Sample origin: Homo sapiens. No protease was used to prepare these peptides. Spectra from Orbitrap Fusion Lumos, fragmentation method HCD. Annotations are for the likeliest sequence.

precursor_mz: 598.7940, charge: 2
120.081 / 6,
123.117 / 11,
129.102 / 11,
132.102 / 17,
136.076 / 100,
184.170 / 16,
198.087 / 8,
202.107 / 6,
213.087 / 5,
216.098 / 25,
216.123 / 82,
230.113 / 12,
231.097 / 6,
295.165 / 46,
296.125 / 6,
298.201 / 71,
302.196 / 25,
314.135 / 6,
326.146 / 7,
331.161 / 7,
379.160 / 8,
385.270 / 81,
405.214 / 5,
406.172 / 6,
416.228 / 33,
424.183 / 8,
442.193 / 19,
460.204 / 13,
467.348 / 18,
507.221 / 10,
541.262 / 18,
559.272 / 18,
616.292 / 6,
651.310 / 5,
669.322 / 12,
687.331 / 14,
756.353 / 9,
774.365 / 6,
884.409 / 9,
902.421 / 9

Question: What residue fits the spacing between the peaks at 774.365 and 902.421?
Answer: Measured gap 128.056 versus residue mass 128.059: a match to glutamine (Q).

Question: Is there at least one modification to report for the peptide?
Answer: No, there is none to report.

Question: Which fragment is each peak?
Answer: y1 (132.102), y2 (295.165), b2 (231.097), b4 (460.204), b5 (559.272), b6 (616.292), b7 (687.331), b8 (774.365), b9 (902.421), y3-H2O (405.214), b2-H2O (213.087), b3-H2O (314.135), b4-H2O (442.193), b5-H2O (541.262), b7-H2O (669.322), b8-H2O (756.353), b9-H2O (884.409), int SQ-H2O (198.087), int SQ (216.098), int TQ (230.113), int TTQ (331.161), int SQY (379.160), imm(Y) (136.076)

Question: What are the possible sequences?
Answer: ETTQVGASQYL
Chance of being right: 0.99

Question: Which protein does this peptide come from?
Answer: Bile acid-CoA:amino acid N-acyltransferase (BAAT, Q14032), residues 300 to 310.

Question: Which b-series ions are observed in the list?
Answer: b2, b4, b5, b6, b7, b8 and b9.